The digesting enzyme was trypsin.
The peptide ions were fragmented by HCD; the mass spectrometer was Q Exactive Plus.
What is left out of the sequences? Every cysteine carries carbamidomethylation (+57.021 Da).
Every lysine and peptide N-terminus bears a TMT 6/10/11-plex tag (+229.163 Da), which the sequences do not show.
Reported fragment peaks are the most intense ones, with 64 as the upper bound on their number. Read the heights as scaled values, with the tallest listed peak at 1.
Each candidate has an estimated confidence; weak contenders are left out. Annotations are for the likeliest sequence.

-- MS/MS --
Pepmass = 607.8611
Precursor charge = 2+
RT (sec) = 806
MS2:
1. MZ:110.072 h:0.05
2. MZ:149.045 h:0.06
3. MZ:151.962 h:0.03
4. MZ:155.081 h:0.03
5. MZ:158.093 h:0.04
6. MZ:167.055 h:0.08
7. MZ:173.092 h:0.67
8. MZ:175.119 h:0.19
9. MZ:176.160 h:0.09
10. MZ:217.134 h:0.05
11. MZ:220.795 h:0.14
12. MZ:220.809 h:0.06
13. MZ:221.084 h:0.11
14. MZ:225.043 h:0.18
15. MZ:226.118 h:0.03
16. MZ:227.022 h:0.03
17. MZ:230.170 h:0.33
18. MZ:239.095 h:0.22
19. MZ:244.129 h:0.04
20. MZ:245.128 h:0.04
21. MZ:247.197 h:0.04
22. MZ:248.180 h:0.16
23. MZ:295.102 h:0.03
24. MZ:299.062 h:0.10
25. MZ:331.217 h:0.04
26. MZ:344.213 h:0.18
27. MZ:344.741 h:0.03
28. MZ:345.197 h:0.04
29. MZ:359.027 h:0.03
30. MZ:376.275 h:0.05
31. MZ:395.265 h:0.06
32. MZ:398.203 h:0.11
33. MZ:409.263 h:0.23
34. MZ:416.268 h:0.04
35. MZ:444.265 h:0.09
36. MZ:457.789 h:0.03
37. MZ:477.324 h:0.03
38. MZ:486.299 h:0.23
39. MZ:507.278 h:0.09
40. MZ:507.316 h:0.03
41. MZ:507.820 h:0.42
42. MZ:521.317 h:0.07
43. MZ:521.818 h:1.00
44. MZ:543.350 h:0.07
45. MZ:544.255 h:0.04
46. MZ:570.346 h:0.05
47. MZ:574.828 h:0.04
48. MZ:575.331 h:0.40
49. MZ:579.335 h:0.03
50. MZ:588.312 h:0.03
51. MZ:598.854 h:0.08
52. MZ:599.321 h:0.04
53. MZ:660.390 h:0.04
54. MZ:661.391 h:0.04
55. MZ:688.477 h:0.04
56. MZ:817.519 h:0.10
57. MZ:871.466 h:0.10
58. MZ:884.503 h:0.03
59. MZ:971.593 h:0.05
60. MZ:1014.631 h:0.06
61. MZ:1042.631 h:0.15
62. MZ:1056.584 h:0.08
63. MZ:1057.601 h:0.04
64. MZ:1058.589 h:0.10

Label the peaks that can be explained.
173.092,y2
244.129,y3
398.203,y5
884.503,y7
331.217,b1
688.477,b2
817.519,b3
457.789,b4^2
971.593,b5
486.299,b5^2
1042.631,b6
521.818,b6^2
570.346,b7^2
155.081,y2-H2O
226.118,y3-H2O
1014.631,a6
598.854,p-H2O^2
230.170,intact tag

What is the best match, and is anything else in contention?
TKEPGAPG
Certainty: 0.99

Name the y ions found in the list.
y2, y3, y5 and y7.